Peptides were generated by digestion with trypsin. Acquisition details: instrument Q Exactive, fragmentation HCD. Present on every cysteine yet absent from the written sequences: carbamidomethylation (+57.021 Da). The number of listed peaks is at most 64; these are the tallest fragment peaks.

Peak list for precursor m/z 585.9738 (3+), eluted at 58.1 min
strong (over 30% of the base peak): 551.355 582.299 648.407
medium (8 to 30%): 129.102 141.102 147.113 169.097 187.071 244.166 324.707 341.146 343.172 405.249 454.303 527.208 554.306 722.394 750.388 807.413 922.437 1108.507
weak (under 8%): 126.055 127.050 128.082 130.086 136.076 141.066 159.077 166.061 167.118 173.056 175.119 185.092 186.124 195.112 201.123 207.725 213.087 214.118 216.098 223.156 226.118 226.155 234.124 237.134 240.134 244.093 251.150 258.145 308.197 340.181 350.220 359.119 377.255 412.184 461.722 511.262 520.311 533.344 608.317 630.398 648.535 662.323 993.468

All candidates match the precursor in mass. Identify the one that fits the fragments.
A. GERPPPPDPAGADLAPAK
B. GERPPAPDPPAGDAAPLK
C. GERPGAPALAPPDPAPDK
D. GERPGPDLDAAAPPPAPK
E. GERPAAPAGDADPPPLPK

Select E (GERPAAPAGDADPPPLPK). For the b and y ions, the match counts are 3 for A, 4 for B, 3 for C, 4 for D and 17 for E.

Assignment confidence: almost certain
Fragment annotation:
- y1 +K, 147.11
- y2 +P, 244.17
- y4 +PL, 454.30
- y5 +P, 551.36
- y6 +P, 648.41
- y6^2+, 324.71
- b2 +GE, 187.07
- b3 +R, 343.17
- b5 +PA, 511.26
- b6 +A, 582.30
- b7^2+ +P, 340.18
- b8 +A, 750.39
- b9 +G, 807.41
- b10 +D, 922.44
- b10^2+, 461.72
- b11 +A, 993.47
- b12 +D, 1108.51
- y1-H2O, 129.10
- y1-NH3, 130.09
- y2-H2O, 226.16
- b7-NH3, 662.32
- a2, 159.08
- a6, 554.31
- a8, 722.39
- internal PA-CO, 141.10
- internal PP-CO, 167.12
- internal PA, 169.10
- internal GD, 173.06
- internal DP-CO, 185.09
- internal PP, 195.11
- internal DP, 213.09
- internal PAG, 226.12
- internal PAA, 240.13
- internal AGD, 244.09
- internal PPL, 308.20
- internal PAGD, 341.15
- internal GDAD, 359.12
- internal PPPL, 405.25
- internal PAGDA, 412.18
- internal PAGDAD, 527.21